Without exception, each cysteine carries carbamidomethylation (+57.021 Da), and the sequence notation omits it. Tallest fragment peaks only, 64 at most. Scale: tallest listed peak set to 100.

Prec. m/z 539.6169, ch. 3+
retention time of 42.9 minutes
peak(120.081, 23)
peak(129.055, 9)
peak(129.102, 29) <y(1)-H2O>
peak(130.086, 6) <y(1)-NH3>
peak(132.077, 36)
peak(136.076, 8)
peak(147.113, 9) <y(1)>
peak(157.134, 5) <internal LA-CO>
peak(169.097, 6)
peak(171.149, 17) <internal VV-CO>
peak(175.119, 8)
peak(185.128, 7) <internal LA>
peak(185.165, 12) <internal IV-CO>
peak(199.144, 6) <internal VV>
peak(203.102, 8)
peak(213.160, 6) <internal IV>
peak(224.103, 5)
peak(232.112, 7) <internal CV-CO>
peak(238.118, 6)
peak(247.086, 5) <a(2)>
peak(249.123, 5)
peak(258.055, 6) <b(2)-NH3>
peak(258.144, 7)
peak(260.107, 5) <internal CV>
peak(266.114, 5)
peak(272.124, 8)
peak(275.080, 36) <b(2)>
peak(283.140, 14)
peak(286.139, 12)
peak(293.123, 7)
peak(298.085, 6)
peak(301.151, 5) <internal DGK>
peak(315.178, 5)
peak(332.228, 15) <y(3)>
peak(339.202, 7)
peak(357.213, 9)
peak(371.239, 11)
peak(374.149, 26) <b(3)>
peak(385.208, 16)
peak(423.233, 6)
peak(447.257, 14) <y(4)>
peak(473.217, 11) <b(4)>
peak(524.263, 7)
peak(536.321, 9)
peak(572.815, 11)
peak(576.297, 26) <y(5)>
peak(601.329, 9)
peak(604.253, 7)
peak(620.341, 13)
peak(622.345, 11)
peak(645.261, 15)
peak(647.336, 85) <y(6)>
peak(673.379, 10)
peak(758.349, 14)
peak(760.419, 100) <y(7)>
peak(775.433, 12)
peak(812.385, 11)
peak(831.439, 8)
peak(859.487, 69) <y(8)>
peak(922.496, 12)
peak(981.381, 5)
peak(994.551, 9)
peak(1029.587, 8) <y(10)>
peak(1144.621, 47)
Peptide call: NCVVNGIVLAEDGKK as its M+1 isotope (confidence 90%)
Modifications: only the fixed ones; Calculated mass: 1614.8399 Da; Bond coverage: 11 of 14; Neutral mass: 1615.829 Da (M+1 peak); Order taken from the database: N1-C2, G6-I7, G13-K14

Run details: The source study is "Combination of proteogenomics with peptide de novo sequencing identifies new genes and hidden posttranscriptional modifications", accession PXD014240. Sample species: Sordaria macrospora. Conditions of this sample: strain: R19027 (wild type); genotype: wild type; genome: PRJNA391581; material: mycelium; time: 7 days; medium: BMM liquid medium; method: trypsin digestion, pH 8. Proteolytic enzyme: trypsin.